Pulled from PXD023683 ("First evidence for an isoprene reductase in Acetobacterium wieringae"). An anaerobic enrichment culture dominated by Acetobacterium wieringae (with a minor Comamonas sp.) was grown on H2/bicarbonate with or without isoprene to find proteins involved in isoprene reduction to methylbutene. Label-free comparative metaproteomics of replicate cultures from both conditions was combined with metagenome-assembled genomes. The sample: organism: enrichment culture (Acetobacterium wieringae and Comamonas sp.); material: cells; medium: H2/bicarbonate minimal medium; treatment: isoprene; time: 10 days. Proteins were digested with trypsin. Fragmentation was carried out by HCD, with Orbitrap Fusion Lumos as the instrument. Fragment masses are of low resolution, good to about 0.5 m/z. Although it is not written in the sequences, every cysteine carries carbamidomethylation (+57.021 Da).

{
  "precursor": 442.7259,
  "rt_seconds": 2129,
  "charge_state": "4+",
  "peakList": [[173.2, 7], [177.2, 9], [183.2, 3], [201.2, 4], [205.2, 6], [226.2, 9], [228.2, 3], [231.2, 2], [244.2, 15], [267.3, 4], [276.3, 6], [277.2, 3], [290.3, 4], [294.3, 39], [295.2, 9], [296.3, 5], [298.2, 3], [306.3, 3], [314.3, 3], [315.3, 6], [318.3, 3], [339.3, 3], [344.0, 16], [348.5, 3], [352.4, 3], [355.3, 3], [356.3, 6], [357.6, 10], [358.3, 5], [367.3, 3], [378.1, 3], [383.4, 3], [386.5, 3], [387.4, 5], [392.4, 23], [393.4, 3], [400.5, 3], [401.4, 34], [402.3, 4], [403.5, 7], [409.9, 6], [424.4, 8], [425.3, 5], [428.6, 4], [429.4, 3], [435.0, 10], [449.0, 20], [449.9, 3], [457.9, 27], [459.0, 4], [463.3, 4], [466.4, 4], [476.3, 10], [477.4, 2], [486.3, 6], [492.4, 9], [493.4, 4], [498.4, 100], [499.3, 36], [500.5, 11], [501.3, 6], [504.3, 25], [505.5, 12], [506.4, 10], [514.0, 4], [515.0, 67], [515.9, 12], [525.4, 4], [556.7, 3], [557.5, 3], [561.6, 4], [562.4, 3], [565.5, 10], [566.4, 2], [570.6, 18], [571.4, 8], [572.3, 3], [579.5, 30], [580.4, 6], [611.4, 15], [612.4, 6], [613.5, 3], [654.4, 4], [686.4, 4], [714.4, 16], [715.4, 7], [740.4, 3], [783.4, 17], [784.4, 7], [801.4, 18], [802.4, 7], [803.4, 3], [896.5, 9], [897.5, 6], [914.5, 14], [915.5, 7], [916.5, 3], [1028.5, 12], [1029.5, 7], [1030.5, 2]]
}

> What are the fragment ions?
294.3 y2 +FK | 498.4 y4 +GF | 611.4 y5 +L | 740.4 y6 +E | 173.2 b2 +GD | 367.3 b4 +GH | 504.3 b5 +H | 714.4 b7 +PL | 801.4 b8 +S | 401.4 b8^2 | 914.5 b9 +I | 457.9 b9^2 | 1028.5 b10 +N | 515.0 b10^2 | 579.5 b11^2 +E | 492.4 b14^3 +LGF | 783.4 b8-H2O | 392.4 b8-H2O^2 | 896.5 b9-H2O | 449.0 b9-H2O^2 | 499.3 y4 isotope | 612.4 y5 isotope | 715.4 b7 isotope | 784.4 b8-H2O isotope | 802.4 b8 isotope | 897.5 b9-H2O isotope | 915.5 b9 isotope | 1029.5 b10 isotope

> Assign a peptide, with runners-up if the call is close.
- GDGHHPLSINELGFFK [99%]